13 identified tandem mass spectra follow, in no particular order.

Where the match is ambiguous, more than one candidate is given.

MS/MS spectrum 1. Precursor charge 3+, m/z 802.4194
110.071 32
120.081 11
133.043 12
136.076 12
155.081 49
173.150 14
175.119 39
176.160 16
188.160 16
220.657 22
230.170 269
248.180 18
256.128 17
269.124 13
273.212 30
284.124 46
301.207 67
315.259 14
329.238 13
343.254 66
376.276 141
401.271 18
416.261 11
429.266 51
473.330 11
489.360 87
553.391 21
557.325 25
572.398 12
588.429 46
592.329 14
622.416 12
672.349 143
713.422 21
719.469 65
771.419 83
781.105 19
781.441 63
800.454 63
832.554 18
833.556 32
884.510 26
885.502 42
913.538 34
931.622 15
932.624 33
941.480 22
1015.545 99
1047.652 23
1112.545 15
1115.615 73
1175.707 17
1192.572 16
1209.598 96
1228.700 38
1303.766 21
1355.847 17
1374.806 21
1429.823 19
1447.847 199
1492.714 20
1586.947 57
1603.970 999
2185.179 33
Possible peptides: {"[TMT6plex]-LPLC[Carbamidomethyl]SLPGEPGNGPDQQLQR": "90%"}
Formula: C100[13C]4H170N29[15N]O33S; Theoretical neutral mass: 2404.2372 Da
Annotation:
ion	m/z
whole tag	230.170
y11	1209.598
b1	343.254
b5	800.454
y1	175.119
b6	913.538
y8	941.480
b3	553.391
b4	713.422
y14	1492.714
y11-NH3	1192.572
y10	1112.545
a1	315.259
Imm-C(cam)	133.043
y3	416.261

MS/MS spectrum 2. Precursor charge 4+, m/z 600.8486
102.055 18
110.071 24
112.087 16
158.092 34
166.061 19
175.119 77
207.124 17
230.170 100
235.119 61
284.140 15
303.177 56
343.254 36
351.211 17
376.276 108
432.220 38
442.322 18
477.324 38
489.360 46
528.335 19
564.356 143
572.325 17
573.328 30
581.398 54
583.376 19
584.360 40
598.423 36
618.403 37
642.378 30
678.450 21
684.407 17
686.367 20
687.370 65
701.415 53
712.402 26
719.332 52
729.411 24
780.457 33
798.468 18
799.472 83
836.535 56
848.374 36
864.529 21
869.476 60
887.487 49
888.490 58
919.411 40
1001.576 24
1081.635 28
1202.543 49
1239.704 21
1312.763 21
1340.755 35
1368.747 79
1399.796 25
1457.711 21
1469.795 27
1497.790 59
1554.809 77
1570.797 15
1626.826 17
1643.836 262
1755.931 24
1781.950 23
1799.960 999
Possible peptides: {"[TMT6plex]-LGAGGGSPEK[TMT6plex]SPSAQELK[TMT6plex]": "90%"}
Formula: C96[13C]12H181N24[15N]3O33; Theoretical neutral mass: 2399.3629 Da
Annotation:
ion	m/z
y1	376.276
whole tag	230.170
a7	701.415
y2	489.360
y3	618.403
b1	343.254
b6	642.378
b11	1399.796
b7	729.411
y7	1001.576
b10	1312.763
b4	528.335
Imm-E	102.055

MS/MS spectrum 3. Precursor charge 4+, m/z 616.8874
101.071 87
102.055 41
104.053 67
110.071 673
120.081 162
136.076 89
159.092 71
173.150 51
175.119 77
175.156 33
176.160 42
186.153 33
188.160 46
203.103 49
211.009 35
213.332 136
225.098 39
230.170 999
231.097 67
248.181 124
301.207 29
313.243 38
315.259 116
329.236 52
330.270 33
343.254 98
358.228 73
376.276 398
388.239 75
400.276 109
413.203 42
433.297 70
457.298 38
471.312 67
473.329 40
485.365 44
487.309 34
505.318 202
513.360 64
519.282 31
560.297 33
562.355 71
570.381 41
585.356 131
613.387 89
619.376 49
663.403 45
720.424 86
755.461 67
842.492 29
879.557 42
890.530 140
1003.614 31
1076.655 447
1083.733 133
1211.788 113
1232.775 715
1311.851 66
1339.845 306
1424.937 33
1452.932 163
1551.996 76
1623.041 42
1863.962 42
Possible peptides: {"[TMT6plex]-QLAALK[TMT6plex]QQLVASHLEK[TMT6plex]": "99%"}
Formula: C103[13C]12H197N26[15N]3O29; Theoretical neutral mass: 2463.5146 Da
Annotation:
ion	m/z
whole tag	230.170
Imm-H	110.071
y1	376.276
b8	1339.845
y2	505.318
b9	1452.932
b6	1083.733
b7	1211.788
b4	613.387
Imm-Q	101.071
b10	1551.996
b1	358.228
b2	471.312
y4	755.461
a8	1311.851
b11	1623.041
Imm-E	102.055
y2-H2O	487.309
a9	1424.937
y5	842.492

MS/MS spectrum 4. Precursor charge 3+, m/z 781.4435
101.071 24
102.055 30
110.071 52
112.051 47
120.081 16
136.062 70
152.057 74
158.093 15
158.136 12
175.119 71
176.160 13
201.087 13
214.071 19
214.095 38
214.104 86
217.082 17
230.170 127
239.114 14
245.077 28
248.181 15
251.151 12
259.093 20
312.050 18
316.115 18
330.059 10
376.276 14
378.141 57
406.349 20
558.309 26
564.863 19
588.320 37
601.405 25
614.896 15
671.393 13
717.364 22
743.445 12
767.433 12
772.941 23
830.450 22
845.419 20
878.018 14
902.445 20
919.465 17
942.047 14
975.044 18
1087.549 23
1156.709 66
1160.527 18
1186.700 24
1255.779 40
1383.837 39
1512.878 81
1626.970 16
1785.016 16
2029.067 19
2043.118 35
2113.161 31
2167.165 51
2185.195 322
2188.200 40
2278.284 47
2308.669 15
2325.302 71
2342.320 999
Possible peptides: {"[TMT6plex]-AQELQK[TMT6plex]VQELQQQSAR": "90%"}
Formula: C94[13C]8H174N28[15N]2O32; Theoretical neutral mass: 2341.3120 Da
Annotation:
ion	m/z
parent	2342.320
whole tag	230.170
b9	1512.878
y1	175.119
b6	1156.709
b7	1255.779
b8	1383.837
Imm-E	102.055
b3	558.309
Imm-Q	101.071
y9	1087.549
y7	830.450
y6	717.364
y13	1785.016
y1-NH3	158.093
b4	671.393

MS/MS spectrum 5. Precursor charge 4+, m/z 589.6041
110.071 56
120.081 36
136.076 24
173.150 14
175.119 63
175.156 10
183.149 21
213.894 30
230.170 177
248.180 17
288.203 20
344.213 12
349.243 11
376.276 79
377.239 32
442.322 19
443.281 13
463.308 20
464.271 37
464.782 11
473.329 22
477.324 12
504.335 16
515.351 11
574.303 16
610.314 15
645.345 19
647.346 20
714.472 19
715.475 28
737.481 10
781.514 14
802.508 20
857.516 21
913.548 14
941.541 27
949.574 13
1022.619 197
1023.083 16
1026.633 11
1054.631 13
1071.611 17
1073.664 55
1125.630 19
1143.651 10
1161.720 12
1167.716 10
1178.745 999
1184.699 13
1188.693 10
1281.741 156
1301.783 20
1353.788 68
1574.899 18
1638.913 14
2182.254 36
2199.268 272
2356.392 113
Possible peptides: {"[TMT6plex]-GK[TMT6plex]HC[Carbamidomethyl]ILDVSGNAIK[TMT6plex]R": "90%"}
Formula: C94[13C]12H182N27[15N]3O27S; Theoretical neutral mass: 2354.3825 Da
Annotation:
ion	m/z
whole tag	230.170
y1	175.119
Imm-H	110.071
y8	1073.664
b4	941.541
y10	1301.783
y12	1574.899
b3	781.514
a4	913.548
b5	1054.631
a5	1026.633
y2-NH3	515.351
b6	1167.716
y9	1188.693

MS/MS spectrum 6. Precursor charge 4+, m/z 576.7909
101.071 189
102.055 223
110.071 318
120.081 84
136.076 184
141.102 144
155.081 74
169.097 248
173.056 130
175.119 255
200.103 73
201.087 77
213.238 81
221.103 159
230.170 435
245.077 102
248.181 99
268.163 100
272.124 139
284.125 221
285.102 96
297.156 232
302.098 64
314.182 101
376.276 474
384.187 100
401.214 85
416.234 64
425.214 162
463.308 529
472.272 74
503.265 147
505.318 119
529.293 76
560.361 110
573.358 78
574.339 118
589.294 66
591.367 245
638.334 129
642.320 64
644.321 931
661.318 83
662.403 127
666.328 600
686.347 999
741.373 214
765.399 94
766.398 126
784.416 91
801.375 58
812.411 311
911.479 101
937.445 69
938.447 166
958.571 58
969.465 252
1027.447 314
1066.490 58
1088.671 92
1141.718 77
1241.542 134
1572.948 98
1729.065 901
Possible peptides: {"[TMT6plex]-GGQGDPAVPAQQPADPSTPER": "99%"}
Formula: C94[13C]4H155N28[15N]O35; Theoretical neutral mass: 2303.1345 Da
Annotation:
ion	m/z
y6	686.347
b5	644.321
whole tag	230.170
b7	812.411
y1	175.119
y9	969.465
int PAQ	297.156
Imm-E	102.055
int DPA	284.125
b6	741.373
Imm-Q	101.071
int PAQQ	425.214
b8	911.479
int PAV	268.163
y3-NH3	384.187
a7	784.416
y3	401.214
b4	529.293
b3	472.272
y5	589.294
y7	801.375

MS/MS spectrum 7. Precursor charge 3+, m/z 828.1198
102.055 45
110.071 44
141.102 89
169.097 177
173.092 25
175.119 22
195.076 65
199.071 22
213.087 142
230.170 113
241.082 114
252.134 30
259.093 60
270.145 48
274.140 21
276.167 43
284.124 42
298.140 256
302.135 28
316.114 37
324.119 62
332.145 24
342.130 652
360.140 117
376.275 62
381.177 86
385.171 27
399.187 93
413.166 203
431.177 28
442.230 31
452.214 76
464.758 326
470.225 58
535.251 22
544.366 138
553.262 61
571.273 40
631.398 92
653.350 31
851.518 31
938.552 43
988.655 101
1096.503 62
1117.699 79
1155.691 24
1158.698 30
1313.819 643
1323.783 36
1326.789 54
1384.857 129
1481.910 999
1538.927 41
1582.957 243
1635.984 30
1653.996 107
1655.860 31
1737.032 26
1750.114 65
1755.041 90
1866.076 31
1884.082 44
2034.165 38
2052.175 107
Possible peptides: {"[Acetyl]-SETAPAETATPAPVEK[TMT6plex]SPAK[TMT6plex]": "99%"}
Formula: C103[13C]8H182N24[15N]2O37; Theoretical neutral mass: 2481.3368 Da
Annotation:
ion	m/z
y10	1481.910
b3-H2O	342.130
y8	1313.819
int PAE	298.140
y11	1582.957
b4-H2O	413.166
int AP	169.097
y3	544.366
y9	1384.857
b3	360.140
b2-H2O	241.082
whole tag	230.170
y12	1653.996
y16	2052.175
y5	988.655
int ETAP	399.187
y4	631.398
y13	1755.041
int AP-CO	141.102
y6	1117.699
y1	376.275
b2	259.093
int PAETA	470.225
int TAP	270.145
a1	102.055
y14	1884.082
int ETA-H2O	284.124
int PAETAT	571.273
y16-H2O	2034.165
int PAPVEK[TMT6plex]	851.518
y14-H2O	1866.076
int TAP-H2O	252.134
y12-H2O	1635.984
int ETA	302.135
b4	431.177
y13-H2O	1737.032
int TA	173.092
a3	332.145
int TAT	274.140

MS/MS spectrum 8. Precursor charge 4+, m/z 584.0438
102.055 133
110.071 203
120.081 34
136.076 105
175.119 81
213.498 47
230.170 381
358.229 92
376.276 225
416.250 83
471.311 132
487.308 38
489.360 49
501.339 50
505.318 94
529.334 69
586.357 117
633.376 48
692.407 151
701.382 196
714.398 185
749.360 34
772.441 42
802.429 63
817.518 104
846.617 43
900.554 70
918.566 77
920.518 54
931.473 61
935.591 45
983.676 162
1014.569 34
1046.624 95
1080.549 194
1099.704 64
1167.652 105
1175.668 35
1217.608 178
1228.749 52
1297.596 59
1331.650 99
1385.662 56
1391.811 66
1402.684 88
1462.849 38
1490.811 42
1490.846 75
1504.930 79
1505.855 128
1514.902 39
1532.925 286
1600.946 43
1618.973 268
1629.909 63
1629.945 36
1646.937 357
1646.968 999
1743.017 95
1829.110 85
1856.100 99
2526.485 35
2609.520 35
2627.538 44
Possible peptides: {"[TMT6plex]-WLGDTEANHC[Carbamidomethyl]LDC[Carbamidomethyl]K[TMT6plex]R": "99%"}
Formula: C93[13C]8H159N27[15N]2O30S2; Theoretical neutral mass: 2332.1458 Da
Annotation:
ion	m/z
whole tag	230.170
Imm-H	110.071
b4	701.382
y6	1080.549
y7	1217.608
y3	692.407
Imm-E	102.055
b3	586.357
y8	1331.650
y9	1402.684
b1	416.250
y1	175.119
b2	529.334
b5	802.429
b6	931.473
y9-NH3	1385.662
y5	920.518
a2	501.339

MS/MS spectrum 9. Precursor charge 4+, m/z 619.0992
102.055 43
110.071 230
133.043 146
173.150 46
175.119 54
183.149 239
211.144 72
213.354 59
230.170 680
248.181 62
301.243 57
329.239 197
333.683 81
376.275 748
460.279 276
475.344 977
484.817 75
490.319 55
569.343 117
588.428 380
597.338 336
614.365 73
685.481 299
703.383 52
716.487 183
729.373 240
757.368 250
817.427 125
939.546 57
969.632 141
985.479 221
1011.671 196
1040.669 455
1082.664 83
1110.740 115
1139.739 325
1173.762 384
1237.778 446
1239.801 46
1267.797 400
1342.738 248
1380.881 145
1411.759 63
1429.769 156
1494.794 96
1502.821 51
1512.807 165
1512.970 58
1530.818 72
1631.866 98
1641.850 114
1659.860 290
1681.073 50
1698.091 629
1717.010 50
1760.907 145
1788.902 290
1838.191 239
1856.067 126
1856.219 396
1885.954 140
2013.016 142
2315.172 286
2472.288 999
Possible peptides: {"[TMT6plex]-VMHC[Carbamidomethyl]LDK[TMT6plex]STEEPIVK[TMT6plex]": "99%"}
Formula: C100[13C]12H188N23[15N]3O31S2; Theoretical neutral mass: 2472.3689 Da
Annotation:
ion	m/z
y2	475.344
y1	376.275
whole tag	230.170
y3	588.428
b3	597.338
y4	685.481
b11	1788.902
b10	1659.860
b2	460.279
b4	757.368
b7	1342.738
a4	729.373
int PI-CO	183.149
Imm-H	110.071
b6	985.479
b1	329.239
b9-H2O	1512.807
b8	1429.769
Imm-C(cam)	133.043
a11	1760.907
b12	1885.954
a3	569.343
b10-H2O	1641.850
a10	1631.866
int PI	211.144
b9	1530.818
b8-H2O	1411.759
a1	301.243
a9	1502.821
y11	1717.010
Imm-E	102.055

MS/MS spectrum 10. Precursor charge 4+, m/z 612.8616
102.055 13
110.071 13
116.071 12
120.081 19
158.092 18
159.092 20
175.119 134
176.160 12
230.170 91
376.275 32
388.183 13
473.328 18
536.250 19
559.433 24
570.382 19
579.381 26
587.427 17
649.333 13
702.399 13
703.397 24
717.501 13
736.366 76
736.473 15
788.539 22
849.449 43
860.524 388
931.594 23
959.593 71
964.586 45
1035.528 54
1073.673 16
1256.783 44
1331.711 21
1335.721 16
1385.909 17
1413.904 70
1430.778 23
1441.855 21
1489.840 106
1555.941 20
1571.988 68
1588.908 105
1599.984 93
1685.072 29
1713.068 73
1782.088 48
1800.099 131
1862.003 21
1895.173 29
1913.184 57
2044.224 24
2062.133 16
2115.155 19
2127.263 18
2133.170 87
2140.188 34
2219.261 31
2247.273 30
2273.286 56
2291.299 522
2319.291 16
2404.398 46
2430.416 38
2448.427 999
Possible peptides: {"[TMT6plex]-K[TMT6plex]GTDVPK[TMT6plex]WISIMTER": "99%"}
Formula: C102[13C]12H189N24[15N]3O29S; Theoretical neutral mass: 2447.4179 Da
Annotation:
ion	m/z
parent	2448.427
b4	860.524
y1	175.119
b10	1800.099
y10	1489.840
y11	1588.908
b8	1599.984
whole tag	230.170
y6	736.366
b9	1713.068
b5	959.593
b7	1413.904
a8	1571.988
b11	1913.184
y8	1035.528
b10-H2O	1782.088
y7	849.449
a9	1685.072
b11-H2O	1895.173
b12	2044.224
a1	559.433
a5	931.594
y14	1862.003
Imm-W	159.092
y4	536.250
b13-H2O	2127.263
y1-NH3	158.092
b1	587.427
a7	1385.909
y5	649.333
a3	717.501
y3-NH3	388.183
Imm-E	102.055

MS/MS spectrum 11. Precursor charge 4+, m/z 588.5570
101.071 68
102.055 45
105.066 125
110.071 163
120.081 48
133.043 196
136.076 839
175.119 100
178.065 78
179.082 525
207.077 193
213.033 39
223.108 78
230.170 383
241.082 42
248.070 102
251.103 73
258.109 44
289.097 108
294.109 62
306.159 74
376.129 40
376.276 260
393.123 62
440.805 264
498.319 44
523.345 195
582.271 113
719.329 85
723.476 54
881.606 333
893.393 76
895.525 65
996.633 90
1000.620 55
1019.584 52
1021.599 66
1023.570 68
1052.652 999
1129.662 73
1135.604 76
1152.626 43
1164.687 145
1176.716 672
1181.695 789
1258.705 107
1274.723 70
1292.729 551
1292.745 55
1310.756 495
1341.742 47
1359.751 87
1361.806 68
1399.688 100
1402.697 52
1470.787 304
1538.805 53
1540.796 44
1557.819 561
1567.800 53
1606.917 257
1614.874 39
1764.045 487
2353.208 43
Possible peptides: {"[TMT6plex]-VGQEK[TMT6plex]EETVSSHFEMR": "90%"}
Formula: C95[13C]8H165N25[15N]2O33S; Theoretical neutral mass: 2350.1993 Da
Annotation:
ion	m/z
whole tag	230.170
Imm-H	110.071
y4	582.271
b7	1258.705
y1	175.119
b8	1359.751
y5	719.329
y7	893.393
y2	306.159
b6	1129.662
Imm-Q	101.071
b5	1000.620
Imm-F	120.081
b8-H2O	1341.742
Imm-E	102.055
b11-H2O	1614.874

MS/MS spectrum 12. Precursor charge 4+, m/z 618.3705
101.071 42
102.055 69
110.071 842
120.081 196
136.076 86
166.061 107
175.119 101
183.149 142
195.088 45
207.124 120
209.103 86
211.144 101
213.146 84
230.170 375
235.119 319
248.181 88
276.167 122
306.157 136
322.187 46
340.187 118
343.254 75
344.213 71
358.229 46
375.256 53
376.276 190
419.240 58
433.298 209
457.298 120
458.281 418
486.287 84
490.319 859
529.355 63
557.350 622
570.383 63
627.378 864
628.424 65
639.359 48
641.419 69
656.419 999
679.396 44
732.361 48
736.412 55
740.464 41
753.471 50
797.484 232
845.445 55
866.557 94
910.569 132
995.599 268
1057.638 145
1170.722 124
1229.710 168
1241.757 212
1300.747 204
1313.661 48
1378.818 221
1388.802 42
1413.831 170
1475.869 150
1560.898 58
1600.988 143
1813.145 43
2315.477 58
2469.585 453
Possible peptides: {"[TMT6plex]-IDVVPIEPHALFLGIHGGK[TMT6plex]": "99%"}
Formula: C111[13C]8H190N26[15N]2O28; Theoretical neutral mass: 2469.4513 Da
Annotation:
ion	m/z
b4	656.419
y4	627.378
y3	490.319
Imm-H	110.071
b3	557.350
b2	458.281
whole tag	230.170
int PH	235.119
b7	995.599
y6	797.484
y11	1378.818
y10	1241.757
y2	433.298
b10	1300.747
Imm-F	120.081
y1	376.276
b11	1413.831
b9	1229.710
y12	1475.869
y8	1057.638
int PI-CO	183.149
int PHA	306.157
y7	910.569
y9	1170.722
int PH-CO	207.124
int PIE	340.187
int PI	211.144
b6	866.557
int HA	209.103
b1	343.254
Imm-E	102.055
a4	628.424
a3	529.355
int PHAL	419.240
b12	1560.898
b5	753.471
int HAL	322.187
int HG	195.088
int PHALFL	679.396
y5	740.464

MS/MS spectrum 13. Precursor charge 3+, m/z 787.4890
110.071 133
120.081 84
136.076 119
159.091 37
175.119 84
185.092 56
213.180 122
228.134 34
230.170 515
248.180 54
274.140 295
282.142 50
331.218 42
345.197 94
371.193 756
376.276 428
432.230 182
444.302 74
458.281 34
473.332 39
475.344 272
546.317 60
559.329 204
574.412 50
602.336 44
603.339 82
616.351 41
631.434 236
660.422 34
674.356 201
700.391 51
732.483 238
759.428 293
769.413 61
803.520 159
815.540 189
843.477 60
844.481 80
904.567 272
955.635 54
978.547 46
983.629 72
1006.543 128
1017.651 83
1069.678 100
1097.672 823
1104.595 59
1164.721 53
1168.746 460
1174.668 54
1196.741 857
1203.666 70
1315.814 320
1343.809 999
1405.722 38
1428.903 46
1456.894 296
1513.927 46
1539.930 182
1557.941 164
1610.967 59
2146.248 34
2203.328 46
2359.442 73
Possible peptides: {"[TMT6plex]-DIK[TMT6plex]PANVFITATGVVK[TMT6plex]": "99%"}
Formula: C101[13C]12H189N22[15N]3O28; Theoretical neutral mass: 2359.4448 Da
Annotation:
ion	m/z
b8	1343.809
b7	1196.741
b6	1097.672
whole tag	230.170
a7	1168.746
y1	376.276
a8	1315.814
b9	1456.894
int TAT	274.140
y2	475.344
y7	904.567
y5	732.483
y4	631.434
b3	815.540
b10-H2O	1539.930
b10	1557.941
y6	803.520
a6	1069.678
b1	345.197
Imm-F	120.081
y8	1017.651
b5	983.629
b11-H2O	1610.967
a5	955.635
y9	1164.721
y3	574.412
a9	1428.903
b2	458.281

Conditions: Source species: Homo sapiens. Peptides were produced with trypsin as the protease. The instrument was Q Exactive HF-X. The peak lists were processed by MaxQuant, which moves fragments of known charge to their 1+ m/z.